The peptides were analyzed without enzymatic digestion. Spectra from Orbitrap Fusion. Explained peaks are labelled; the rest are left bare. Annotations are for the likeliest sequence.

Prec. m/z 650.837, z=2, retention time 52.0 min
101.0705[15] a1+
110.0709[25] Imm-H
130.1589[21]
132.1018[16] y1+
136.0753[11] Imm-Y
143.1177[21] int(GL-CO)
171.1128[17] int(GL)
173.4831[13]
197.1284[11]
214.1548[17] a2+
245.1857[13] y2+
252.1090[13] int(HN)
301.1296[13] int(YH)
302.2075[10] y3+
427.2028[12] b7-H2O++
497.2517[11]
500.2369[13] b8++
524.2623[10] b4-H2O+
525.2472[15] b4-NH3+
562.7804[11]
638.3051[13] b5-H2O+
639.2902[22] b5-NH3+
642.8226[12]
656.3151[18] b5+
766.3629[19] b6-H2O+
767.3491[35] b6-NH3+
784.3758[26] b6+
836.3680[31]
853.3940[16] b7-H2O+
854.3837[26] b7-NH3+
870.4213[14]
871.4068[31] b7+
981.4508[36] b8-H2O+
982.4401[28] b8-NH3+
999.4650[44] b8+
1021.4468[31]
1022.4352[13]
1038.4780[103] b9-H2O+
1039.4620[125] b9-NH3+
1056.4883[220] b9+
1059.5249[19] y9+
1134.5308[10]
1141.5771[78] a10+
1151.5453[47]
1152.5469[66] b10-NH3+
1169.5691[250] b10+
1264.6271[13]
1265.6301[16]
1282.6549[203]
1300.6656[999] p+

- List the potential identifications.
  QLYHNQSQGLL
Confidence: confident
Not ruled out: -

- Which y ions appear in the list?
  y1, y2, y3 and y9.

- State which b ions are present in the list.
  b5, b6, b7, b8, b9 and b10.